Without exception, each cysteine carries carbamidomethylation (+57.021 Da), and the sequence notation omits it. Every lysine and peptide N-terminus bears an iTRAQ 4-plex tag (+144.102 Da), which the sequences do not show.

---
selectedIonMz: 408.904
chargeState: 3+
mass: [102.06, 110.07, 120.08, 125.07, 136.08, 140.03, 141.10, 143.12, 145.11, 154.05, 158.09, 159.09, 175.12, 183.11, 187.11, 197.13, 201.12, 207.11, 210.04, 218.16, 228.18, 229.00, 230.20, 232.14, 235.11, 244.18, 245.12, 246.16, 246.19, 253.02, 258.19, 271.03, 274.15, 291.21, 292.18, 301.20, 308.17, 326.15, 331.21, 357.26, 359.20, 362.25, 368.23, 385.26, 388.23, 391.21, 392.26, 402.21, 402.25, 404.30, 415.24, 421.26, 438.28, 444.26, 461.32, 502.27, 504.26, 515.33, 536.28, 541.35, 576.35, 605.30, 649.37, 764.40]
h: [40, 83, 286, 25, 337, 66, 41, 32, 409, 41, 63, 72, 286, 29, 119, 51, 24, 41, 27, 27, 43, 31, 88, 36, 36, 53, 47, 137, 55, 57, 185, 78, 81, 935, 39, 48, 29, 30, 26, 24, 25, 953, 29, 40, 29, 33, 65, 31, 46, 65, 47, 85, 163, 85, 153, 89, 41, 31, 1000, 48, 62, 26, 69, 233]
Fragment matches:
m/z 291.21: y1
m/z 362.25: y2
m/z 461.32: y3
m/z 576.35: y4
m/z 258.19: b1
m/z 421.26: b2
m/z 536.28: b3
m/z 649.37: b4
m/z 764.40: b5
m/z 230.20: a1
m/z 136.08: Y immonium
m/z 145.11: intact tag
Peptide call: LYDIDVAK
P(correct): 0.90
Modified residues: only the fixed ones
Formula: C51[13C]6H93N11[15N]2O16
Calculated mass: 1223.7005 Da

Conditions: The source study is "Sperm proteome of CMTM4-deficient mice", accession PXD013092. The sample comes from Mus musculus. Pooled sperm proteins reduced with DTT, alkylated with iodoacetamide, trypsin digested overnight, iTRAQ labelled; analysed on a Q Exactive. The protease here was trypsin. Which instrument? Q Exactive.